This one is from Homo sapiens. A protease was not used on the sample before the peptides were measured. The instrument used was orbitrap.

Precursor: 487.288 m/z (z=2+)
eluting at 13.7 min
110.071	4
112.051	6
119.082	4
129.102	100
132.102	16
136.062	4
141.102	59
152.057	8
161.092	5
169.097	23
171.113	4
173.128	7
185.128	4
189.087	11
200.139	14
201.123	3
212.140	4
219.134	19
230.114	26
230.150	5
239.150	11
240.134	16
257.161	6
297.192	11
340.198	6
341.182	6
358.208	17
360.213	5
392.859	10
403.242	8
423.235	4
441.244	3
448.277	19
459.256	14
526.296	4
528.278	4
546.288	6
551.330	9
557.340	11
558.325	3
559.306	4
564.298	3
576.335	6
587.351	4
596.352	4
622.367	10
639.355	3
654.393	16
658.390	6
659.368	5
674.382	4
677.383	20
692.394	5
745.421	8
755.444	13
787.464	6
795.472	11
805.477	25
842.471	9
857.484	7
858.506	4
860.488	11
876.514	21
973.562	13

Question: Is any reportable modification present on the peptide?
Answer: No, none to report.

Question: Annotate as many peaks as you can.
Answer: a2 (141.102), int. TQ (230.114), y7 (805.477), b2 (169.097), y8 (876.514), y6 (677.383), y4 (448.277), y2 (219.134), int. KTQ (358.208), y1 (132.102), b6 (654.393), int. TQKT (459.256), int. AK (200.139), prec (973.562), b7 (755.444), int. TS (189.087), b3 (297.192), b8 (842.471), y7++ (403.242), y5 (576.335), int. QK (257.161), y7-H2O (787.464), int. KTQ-H2O (340.198), y6-H2O (659.368), int. TS-CO (161.092), int. KT (230.150), b5 (526.296), y5-NH3 (559.306), y8-H2O (858.506), int. KT-H2O (212.140), y2-H2O (201.123), y5-H2O (558.325)

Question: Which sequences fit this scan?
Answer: PAKTQKTSL
Assignment confidence: firm

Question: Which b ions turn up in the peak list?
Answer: b2, b3, b5, b6, b7 and b8.

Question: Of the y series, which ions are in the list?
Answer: y1, y2, y4, y5, y6, y7 and y8.